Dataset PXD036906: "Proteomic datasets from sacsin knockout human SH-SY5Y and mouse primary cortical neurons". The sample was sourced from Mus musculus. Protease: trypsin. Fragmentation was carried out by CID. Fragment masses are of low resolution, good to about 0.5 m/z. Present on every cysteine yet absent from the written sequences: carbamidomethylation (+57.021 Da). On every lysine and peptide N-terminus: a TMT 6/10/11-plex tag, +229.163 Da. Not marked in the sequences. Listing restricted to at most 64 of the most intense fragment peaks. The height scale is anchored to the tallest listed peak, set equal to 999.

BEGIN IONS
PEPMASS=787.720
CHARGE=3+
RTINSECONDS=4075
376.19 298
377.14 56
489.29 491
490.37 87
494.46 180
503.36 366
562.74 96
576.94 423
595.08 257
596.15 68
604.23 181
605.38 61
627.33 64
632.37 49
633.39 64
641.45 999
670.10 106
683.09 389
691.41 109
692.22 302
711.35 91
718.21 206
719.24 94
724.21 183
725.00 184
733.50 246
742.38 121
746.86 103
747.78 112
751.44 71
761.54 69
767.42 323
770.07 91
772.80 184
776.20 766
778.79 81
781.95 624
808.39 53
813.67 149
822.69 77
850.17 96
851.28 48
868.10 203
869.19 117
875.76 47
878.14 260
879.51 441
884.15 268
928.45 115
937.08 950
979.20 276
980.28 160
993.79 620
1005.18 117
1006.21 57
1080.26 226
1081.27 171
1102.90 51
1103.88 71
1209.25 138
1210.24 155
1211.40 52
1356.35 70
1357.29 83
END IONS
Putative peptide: SYDATTHFETTCNDIK (confident, 99%)
Mods: only the fixed ones; Elemental formula: C96[13C]8H159N23[15N]2O35S; Theoretical neutral mass: 2360.1360 Da; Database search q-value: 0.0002; Protein's organism: Mus musculus; Neutral mass: 2360.138 Da; Peptide ends: one end was not made by the enzyme; Order not shown by the fragments: S1-D3, A4-T5
Fragment matches: 376.19 = y1+, 377.14 = y1+ isotope, 489.29 = y2+, 490.37 = y2+ isotope, 503.36 = b7++, 576.94 = b8++, 595.08 = b3+, 604.23 = y3+, 641.45 = b9++, 692.22 = b10++, 718.21 = y4+, 719.24 = y4+ isotope, 742.38 = b11++, 747.78 = y10++, 767.42 = b5+, 781.95 = precursor-H2O+++, 822.69 = b12++, 850.17 = b6-H2O+, 851.28 = b6-H2O+ isotope, 868.10 = b6+, 869.19 = b6+ isotope, 878.14 = y5+, 879.51 = b13++, 884.15 = y13++, 937.08 = b14++, 979.20 = y6+, 980.28 = y6+ isotope, 993.79 = b15++, 1005.18 = b7+, 1006.21 = b7+ isotope, 1080.26 = y7+, 1081.27 = y7+ isotope, 1209.25 = y8+, 1356.35 = y9+